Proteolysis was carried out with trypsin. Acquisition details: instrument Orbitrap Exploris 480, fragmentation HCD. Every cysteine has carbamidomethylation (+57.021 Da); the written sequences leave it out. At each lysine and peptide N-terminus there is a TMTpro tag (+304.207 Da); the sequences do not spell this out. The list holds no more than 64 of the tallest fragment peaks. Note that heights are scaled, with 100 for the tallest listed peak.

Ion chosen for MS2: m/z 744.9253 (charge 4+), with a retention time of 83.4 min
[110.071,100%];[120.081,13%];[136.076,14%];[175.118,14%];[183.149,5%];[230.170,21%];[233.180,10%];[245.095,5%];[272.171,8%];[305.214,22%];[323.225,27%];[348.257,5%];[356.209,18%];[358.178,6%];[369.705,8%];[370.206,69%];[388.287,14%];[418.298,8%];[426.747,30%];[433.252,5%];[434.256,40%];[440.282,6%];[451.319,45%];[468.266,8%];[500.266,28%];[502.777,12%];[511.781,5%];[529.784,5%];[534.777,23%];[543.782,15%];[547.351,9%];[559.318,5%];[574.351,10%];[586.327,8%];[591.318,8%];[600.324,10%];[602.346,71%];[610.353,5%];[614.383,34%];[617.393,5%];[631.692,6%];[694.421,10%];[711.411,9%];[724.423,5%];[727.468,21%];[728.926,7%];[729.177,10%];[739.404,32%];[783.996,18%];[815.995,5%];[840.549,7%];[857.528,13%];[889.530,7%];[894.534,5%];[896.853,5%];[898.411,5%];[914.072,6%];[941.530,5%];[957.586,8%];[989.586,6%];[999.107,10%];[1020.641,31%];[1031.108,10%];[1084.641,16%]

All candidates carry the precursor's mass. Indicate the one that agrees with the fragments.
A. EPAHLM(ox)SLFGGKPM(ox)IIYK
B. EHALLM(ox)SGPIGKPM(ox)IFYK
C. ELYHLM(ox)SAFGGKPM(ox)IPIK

The answer is A. Matched ions (b and y): 17 for A, 5 for B and 3 for C.

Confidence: 99%
What each peak is:
ion	m/z
immonium H	110.071
immonium F	120.081
immonium Y	136.076
PM(ox) internal	245.095
intact tag	305.214
PM(ox)I internal	358.178
b4++	370.206
b5++	426.747
b1	434.256
y1	451.319
b6++	500.266
b7-H2O++	534.777
b7++	543.782
GGK internal	547.351
a3	574.351
b8-H2O++	591.318
b8++	600.324
b3	602.346
y2	614.383
b12+++	631.692
FGGK internal	694.421
a4	711.411
y3	727.468
parent-CH4SO++++	728.926
parent-CH4SO++++ 13C	729.177
b4	739.404
y9-CH4SO++	783.996
y9++	815.995
y4	840.549
y10-CH4SO++	857.528
y10++	889.530
y12-CH4SO++	957.586
y12++	989.586
y6-CH4SO	1020.641
y6	1084.641